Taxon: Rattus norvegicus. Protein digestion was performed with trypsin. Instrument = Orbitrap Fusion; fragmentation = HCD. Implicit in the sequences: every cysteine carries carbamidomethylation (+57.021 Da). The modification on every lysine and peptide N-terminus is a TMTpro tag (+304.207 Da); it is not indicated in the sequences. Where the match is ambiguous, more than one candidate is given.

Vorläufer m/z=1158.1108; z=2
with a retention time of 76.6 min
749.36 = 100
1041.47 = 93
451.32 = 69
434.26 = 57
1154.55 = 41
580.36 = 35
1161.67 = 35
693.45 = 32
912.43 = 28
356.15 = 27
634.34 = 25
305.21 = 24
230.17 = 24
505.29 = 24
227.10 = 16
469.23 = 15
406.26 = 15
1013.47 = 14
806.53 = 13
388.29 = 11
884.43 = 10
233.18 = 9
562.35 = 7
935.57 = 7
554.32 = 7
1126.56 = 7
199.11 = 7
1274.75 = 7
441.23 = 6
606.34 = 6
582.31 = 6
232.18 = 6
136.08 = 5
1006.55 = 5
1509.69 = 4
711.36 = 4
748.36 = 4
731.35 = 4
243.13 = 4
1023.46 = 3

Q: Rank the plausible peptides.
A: EAEDYELPEEILEK
Conf.: confident
Other contenders: none in contention

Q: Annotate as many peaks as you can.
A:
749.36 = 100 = b_4
1041.47 = 93 = b_6
451.32 = 69 = y_1
434.26 = 57 = b_1
1154.55 = 41 = b_7
580.36 = 35 = y_2
1161.67 = 35 = y_7
693.45 = 32 = y_3
912.43 = 28 = b_5
356.15 = 27 = int PEE
634.34 = 25 = b_3
305.21 = 24 = intact tag
230.17 = 24 = unknown
505.29 = 24 = b_2
227.10 = 16 = int PE
469.23 = 15 = int ELPE
406.26 = 15 = a_1
1013.47 = 14 = a_6
806.53 = 13 = y_4
388.29 = 11 = unknown
884.43 = 10 = a_5
233.18 = 9 = unknown
562.35 = 7 = y_2-H2O
935.57 = 7 = y_5
554.32 = 7 = unknown
1126.56 = 7 = a_7
199.11 = 7 = int PE-CO
1274.75 = 7 = y_8
441.23 = 6 = unknown
606.34 = 6 = a_3
582.31 = 6 = int PEEIL
232.18 = 6 = unknown
136.08 = 5 = immonium Y
1006.55 = 5 = unknown
1509.69 = 4 = b_10
711.36 = 4 = int PEEILE
748.36 = 4 = unknown
731.35 = 4 = b_4-H2O
243.13 = 4 = int EL
1023.46 = 3 = b_6-H2O

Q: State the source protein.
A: Disks large-associated protein 3 (Dlgap3, P97838), residues 817 to 830.

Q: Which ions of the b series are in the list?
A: b1, b2, b3, b4, b5, b6, b7 and b10.

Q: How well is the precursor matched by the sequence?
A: Referenced to the computed m/z of 1158.1111, the error is -0.3 ppm.